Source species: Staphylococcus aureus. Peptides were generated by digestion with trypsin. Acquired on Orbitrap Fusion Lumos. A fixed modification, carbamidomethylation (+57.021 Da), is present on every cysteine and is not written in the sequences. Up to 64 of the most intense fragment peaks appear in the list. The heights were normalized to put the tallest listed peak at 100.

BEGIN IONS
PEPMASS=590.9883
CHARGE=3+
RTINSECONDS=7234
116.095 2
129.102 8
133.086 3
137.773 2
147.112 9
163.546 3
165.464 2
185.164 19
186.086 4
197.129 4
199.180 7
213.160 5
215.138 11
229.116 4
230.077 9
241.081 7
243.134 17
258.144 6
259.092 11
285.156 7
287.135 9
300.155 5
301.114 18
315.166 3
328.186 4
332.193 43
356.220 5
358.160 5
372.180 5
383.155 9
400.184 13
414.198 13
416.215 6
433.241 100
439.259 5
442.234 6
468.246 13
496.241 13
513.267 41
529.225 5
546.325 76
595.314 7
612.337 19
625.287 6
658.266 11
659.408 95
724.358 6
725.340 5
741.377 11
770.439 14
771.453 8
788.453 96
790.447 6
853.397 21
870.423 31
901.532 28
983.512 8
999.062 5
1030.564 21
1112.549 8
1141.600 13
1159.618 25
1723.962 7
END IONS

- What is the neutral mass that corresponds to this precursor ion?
  1769.943 Da, calculated as (m/z − 1.00728) × 3.

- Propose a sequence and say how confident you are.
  {"VLDNAVEELELITGQK": "99%"}

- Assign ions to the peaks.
  129.102 is y(1)-H2O, 147.112 is y(1), 185.164 is a(2), 186.086 is internal-NA, 197.129 is internal-IT-H2O, 213.160 is b(2), 215.138 is internal-IT, 229.116 is internal-LD, 230.077 is internal-DN, 241.081 is internal-EE-H2O, 243.134 is internal-EL, 258.144 is y(2)-NH3, 259.092 is internal-EE, 285.156 is internal-NAV, 287.135 is internal-TGQ, 300.155 is internal-AVE, 301.114 is internal-DNA, 315.166 is y(3)-NH3, 328.186 is b(3), 332.193 is y(3), 356.220 is internal-LEL, 358.160 is internal-VEE, 400.184 is internal-DNAV, 414.198 is internal-LDNA, 416.215 is y(4)-NH3, 433.241 is y(4), 442.234 is b(4), 496.241 is b(5)-NH3, 513.267 is b(5), 546.325 is y(5), 595.314 is b(6)-NH3, 612.337 is b(6), 659.408 is y(6), 724.358 is b(7)-NH3, 741.377 is b(7), 770.439 is y(7)-H2O, 788.453 is y(7), 853.397 is b(8)-NH3, 870.423 is b(8), 901.532 is y(8), 983.512 is b(9), 1030.564 is y(9), 1112.549 is b(10), 1141.600 is y(10)-H2O, 1159.618 is y(10)